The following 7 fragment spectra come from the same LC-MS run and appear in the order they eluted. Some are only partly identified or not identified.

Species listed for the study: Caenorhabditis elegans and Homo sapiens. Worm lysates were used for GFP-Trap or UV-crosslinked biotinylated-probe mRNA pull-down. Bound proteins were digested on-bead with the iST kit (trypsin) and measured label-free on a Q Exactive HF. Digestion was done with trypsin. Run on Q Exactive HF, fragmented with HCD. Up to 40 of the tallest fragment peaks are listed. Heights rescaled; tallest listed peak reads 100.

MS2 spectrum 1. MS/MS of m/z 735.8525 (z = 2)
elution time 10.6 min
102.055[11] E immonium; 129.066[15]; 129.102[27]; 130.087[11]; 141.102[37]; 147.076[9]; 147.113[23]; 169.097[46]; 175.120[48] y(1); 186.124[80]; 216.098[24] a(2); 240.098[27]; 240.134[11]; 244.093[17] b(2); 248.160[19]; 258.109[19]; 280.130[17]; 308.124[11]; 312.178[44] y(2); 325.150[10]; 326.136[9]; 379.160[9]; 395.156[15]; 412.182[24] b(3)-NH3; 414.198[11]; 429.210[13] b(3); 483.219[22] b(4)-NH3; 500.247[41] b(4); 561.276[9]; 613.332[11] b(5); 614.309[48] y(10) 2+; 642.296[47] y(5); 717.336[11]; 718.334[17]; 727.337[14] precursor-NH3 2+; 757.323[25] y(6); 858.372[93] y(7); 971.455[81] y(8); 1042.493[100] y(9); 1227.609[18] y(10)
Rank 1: NEK[Carbamidomethyl]AITDNSEHR - 90%
Mods: carbamidomethylation on K3 | Precursor error: +3.1 ppm | Measured neutral mass: 1469.690 Da | Order taken from the database: N1-E2, N8-E10

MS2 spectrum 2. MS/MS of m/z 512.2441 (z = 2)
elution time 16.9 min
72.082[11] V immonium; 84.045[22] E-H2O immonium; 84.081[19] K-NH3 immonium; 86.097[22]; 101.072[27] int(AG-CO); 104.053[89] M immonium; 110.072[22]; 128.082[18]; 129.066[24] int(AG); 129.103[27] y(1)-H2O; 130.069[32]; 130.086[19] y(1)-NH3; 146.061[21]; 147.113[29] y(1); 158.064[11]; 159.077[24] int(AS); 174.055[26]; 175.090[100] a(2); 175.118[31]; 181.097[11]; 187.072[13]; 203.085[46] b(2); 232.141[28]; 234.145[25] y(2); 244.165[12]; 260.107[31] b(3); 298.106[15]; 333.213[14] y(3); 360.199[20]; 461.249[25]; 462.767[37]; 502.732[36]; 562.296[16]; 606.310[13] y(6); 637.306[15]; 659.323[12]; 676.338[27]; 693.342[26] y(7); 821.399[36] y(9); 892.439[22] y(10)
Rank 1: MAGASGSEVSK - 99%
Mods: none | Precursor error: +3.3 ppm | Measured neutral mass: 1022.474 Da | Peptide ends: one end was not made by the enzyme | Order taken from the database: G6-E8

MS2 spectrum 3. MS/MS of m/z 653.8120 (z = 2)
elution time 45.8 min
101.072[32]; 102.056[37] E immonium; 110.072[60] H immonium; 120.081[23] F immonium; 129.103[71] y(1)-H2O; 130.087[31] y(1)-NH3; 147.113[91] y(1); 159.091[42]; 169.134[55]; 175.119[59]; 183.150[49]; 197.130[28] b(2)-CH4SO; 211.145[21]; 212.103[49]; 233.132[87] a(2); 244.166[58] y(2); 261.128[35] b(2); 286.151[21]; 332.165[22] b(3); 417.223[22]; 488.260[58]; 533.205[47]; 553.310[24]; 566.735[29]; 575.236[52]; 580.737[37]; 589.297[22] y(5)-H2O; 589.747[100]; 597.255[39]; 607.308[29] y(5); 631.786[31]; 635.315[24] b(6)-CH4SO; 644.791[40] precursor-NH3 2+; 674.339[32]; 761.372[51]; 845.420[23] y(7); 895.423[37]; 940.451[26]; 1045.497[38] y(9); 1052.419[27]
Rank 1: M[Oxidation]LAETHFESPK with an M+1 precursor - 99%
Mods: oxidation on M1 | Measured neutral mass: 1305.609 Da (M+1 peak) | Order taken from the database: M1-L2, T5-H6, F7-S9

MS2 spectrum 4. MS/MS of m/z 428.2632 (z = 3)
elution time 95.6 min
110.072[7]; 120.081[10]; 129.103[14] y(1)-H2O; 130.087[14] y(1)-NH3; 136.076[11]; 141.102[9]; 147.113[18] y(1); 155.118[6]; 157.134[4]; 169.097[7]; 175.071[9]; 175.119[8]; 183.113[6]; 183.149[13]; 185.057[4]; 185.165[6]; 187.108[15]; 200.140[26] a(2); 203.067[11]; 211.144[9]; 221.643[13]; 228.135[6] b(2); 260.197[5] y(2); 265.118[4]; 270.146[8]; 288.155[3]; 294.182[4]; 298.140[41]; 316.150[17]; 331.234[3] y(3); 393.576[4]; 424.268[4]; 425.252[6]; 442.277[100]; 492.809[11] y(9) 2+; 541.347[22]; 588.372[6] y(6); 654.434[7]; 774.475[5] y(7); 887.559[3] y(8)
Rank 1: NIAPLK[Carboxymethyl]ASVAIK - 75% or anything else - 25%
Measured neutral mass: 1281.768 Da

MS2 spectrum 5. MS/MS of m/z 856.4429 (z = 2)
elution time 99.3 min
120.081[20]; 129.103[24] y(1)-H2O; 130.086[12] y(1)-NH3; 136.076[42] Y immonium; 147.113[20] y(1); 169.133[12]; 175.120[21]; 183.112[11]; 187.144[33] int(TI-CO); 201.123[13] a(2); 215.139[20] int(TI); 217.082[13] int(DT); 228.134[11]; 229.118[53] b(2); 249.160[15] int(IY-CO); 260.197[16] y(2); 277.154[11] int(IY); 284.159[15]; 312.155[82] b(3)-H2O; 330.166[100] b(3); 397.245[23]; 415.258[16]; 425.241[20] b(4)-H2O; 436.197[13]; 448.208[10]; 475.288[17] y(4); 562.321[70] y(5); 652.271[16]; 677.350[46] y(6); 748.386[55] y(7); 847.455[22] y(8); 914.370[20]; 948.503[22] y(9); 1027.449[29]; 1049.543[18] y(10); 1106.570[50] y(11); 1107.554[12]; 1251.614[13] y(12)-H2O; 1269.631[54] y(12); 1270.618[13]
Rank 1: LDTIYGTTVAN[Deamidated]SSQLK - 99%
Mods: deamidation on N11 | Precursor error: +2.1 ppm | Measured neutral mass: 1710.871 Da | Order taken from the database: L1-D2, S13-Q14

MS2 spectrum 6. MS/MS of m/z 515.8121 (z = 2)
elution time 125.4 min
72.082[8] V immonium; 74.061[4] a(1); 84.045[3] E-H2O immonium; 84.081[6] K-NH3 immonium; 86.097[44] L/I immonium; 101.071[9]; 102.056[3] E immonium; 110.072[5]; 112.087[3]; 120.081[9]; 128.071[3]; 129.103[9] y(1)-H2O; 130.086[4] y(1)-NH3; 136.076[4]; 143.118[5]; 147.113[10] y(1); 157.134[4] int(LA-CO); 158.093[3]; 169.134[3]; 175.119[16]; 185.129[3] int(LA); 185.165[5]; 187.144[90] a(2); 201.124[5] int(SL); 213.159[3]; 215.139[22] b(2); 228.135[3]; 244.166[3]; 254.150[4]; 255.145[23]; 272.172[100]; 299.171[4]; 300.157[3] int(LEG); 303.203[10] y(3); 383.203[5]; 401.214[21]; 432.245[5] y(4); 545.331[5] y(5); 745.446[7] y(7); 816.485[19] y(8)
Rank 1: TLASLLEGVK - 99%
Mods: none | Precursor error: +2.6 ppm | Measured neutral mass: 1029.610 Da | Peptide ends: one end was not made by the enzyme | Order taken from the database: T1-L2, S4-L5, G8-V9

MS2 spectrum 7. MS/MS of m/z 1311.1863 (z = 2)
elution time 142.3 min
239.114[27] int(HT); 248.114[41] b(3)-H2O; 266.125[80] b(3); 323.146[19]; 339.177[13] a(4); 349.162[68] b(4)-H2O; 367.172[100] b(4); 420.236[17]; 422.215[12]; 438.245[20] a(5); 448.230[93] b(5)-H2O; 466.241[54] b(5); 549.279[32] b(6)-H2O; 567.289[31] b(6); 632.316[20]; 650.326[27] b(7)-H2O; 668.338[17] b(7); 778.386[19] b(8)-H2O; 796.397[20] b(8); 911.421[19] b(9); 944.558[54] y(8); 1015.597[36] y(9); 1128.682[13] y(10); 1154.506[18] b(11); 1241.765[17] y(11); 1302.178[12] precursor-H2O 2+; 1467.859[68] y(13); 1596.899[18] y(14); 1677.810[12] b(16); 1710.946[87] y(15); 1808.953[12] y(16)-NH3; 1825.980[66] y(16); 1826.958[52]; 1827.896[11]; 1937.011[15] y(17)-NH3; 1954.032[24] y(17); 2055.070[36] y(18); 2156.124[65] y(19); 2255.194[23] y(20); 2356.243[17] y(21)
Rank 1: GAHTVTTQN[Deamidated]NEPELLAPLRFEIVA - 99%
Mods: deamidation on N9 | Precursor error: +3.2 ppm | Measured neutral mass: 2620.358 Da | Order taken from the database: G1-H3, P12-E13, P17-A24